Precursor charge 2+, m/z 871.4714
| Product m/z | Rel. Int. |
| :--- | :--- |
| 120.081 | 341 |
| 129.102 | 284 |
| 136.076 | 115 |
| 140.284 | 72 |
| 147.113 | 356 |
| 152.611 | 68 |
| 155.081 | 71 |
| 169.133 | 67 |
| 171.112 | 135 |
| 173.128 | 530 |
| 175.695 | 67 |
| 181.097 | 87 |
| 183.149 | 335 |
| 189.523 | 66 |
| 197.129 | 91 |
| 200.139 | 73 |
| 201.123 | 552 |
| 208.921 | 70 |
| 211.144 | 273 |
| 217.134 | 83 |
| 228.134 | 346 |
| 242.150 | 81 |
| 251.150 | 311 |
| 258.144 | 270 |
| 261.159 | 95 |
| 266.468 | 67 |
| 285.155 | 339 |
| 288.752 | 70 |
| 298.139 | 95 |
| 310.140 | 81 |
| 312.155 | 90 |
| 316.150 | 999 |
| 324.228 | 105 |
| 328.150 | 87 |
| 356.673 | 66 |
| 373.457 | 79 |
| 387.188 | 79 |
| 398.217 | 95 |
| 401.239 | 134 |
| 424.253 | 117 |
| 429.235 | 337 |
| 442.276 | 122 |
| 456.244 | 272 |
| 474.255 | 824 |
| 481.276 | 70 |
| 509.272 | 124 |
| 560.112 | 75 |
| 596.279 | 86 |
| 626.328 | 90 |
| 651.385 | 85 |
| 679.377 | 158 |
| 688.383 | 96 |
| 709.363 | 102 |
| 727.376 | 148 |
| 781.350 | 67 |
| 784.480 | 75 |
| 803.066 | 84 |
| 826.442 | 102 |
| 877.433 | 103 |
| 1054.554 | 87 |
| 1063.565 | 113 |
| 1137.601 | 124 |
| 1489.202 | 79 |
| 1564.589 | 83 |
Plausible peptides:
#1 SIDILHFIDTLPTEK	very strong
Modifications: none
Explained intensity: 65%
Cleavages seen: 8 of 14
Source protein: Uncharacterized hydrolase YOR131C (YOR131C, Q12486)
Organism: Saccharomyces cerevisiae
Order not fixed by the main ion series: S1-I2, L5-H6, I8-D9, T10-L11, P12-E14
Annotation:
* 147.113 = y1
* 474.255 = y4
* 688.383 = y6
* 1063.565 = y9
* 201.123 = b2
* 316.150 = b3
* 429.235 = b4
* 679.377 = b6
* 826.442 = b7
* 1054.554 = b9
* 129.102 = y1-H2O
* 258.144 = y2-H2O
* 456.244 = y4-H2O
* 298.139 = b3-H2O
* 1137.601 = b10-H2O
* 173.128 = a2
* 401.239 = a4
* 651.385 = a6
* 183.149 = internal-LP-CO
* 211.144 = internal-LP
* 251.150 = internal-LH
* 261.159 = internal-FI
* 310.140 = internal-PTE-H2O
* 328.150 = internal-PTE
* 398.217 = internal-LHF
* 120.081 = immonium F

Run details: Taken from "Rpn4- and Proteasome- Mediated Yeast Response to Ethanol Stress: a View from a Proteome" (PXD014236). The sample derives from Saccharomyces cerevisiae. Baker's yeast strains (wild type, RPN4 deletion, and reduced-proteasome PRE1 promoter mutant) were exposed briefly to ethanol. The proteomes were compared to see how the ubiquitin-proteasome system and Rpn4 shape the ethanol stress response. Enzyme: trypsin. The mass spectrometer used for acquisition was Q Exactive HF.